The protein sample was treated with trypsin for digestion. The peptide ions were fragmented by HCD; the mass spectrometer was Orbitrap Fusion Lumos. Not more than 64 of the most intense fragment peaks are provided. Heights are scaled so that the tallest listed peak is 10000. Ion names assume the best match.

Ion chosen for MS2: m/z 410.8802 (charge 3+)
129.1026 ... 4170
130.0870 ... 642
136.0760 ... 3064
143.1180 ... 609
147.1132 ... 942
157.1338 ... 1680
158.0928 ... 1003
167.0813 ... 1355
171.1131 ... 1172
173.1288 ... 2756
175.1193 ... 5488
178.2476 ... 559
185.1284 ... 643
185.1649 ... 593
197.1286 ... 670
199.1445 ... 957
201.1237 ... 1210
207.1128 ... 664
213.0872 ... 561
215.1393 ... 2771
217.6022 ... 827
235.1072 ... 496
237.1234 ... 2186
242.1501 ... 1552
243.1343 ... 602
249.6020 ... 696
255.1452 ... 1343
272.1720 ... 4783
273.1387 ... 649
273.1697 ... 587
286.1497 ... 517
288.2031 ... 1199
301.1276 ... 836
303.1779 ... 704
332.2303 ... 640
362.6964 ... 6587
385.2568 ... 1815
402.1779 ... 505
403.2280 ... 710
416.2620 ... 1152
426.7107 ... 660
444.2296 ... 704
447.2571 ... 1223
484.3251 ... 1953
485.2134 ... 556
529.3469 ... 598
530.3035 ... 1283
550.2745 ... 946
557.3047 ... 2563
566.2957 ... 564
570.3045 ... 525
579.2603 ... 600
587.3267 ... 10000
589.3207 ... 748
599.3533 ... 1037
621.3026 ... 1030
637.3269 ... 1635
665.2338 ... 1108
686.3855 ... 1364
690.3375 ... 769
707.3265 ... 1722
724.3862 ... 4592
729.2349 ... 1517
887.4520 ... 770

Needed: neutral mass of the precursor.
Applying (m/z − 1.00728) × 3 yields 1229.619 Da.

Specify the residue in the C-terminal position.
Arginine [R].

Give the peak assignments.
175.1193	y1
303.1779	y2
416.2620	y3
530.3035	y4
587.3267	y5
724.3862	y6
362.6964	y6^2+
887.4520	y7
444.2296	y7^2+
243.1343	b2
158.0928	y1-NH3
286.1497	y2-NH3
570.3045	y5-NH3
215.1393	a2
242.1501	internal LQ
301.1276	internal YH
402.1779	internal TYH
136.0760	imm(Y)

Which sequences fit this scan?
LETYHGNLQR
Assignment confidence: 0.99
Other possibilities: none

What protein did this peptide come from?
ATP-dependent protease subunit HslV (hslV, Q2RJP6), residues 67 to 76.

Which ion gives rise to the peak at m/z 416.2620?
m/z 416.2620 is assigned as y3, that is, the last 3 residues (LQR), charge 1+.

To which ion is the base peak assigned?
m/z 587.3267 is labelled y5, which refers to the last 5 residues (GNLQR), charge 1+.

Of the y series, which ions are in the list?
y1, y2, y3, y4, y5, y6 and y7.